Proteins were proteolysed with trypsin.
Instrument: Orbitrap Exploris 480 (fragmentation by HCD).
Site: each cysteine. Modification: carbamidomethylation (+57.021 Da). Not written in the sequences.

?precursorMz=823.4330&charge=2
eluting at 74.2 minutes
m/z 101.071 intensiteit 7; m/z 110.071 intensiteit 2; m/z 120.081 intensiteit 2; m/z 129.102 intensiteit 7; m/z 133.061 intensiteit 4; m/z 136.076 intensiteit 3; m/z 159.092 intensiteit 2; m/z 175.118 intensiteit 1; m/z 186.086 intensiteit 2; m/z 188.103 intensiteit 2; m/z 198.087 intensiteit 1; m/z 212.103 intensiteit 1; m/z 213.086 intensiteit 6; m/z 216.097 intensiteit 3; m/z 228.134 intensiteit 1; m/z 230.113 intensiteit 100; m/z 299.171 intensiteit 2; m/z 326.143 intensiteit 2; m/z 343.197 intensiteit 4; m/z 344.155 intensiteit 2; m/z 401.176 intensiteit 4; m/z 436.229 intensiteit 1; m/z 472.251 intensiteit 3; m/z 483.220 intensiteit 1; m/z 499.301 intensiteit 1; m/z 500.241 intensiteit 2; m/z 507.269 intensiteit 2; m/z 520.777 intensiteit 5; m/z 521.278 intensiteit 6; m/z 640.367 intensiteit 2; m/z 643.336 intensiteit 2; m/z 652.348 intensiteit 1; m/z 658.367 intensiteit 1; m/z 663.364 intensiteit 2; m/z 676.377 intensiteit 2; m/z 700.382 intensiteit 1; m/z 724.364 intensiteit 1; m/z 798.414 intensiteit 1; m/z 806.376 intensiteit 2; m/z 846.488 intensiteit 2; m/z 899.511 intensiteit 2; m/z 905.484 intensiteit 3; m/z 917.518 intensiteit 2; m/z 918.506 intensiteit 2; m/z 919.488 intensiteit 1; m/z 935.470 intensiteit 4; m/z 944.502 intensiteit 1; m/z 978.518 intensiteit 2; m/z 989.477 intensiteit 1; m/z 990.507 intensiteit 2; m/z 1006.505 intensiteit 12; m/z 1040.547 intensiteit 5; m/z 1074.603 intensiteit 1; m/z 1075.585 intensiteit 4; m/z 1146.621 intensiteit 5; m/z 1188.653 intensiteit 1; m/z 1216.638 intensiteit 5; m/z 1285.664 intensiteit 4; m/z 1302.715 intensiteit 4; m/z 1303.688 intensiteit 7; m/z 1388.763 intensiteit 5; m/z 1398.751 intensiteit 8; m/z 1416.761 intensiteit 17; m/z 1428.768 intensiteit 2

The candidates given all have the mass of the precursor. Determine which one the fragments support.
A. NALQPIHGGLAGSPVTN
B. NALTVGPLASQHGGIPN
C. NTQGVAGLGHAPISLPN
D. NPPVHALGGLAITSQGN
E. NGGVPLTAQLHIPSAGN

Option C.

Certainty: 99%
Interpreted peaks: Q immonium (101.07) | H immonium (110.07) | y1 (133.06) | internal QG (186.09) | a2 (188.10) | b2-H2O (198.09) | y2-H2O (212.10) | y2-NH3 (213.09) | b2 (216.10) | internal GVA (228.13) | y2 (230.11) | internal AGLG (299.17) | b3-H2O (326.14) | y3 (343.20) | b3 (344.16) | b4 (401.18) | a5 (472.25) | b5-NH3 (483.22) | b5 (500.24) | y6 (640.37) | b14-H2O++ (643.34) | b14++ (652.35) | b8-NH3 (724.36) | b9 (798.41) | y9 (905.48) | b10 (935.47) | b11-NH3 (989.48) | b11 (1006.51) | y11 (1075.59) | y12 (1146.62) | a13 (1188.65) | b13 (1216.64) | b14-H2O (1285.66) | y14 (1302.72) | b14 (1303.69) | a15 (1388.76) | b15-H2O (1398.75) | b15 (1416.76)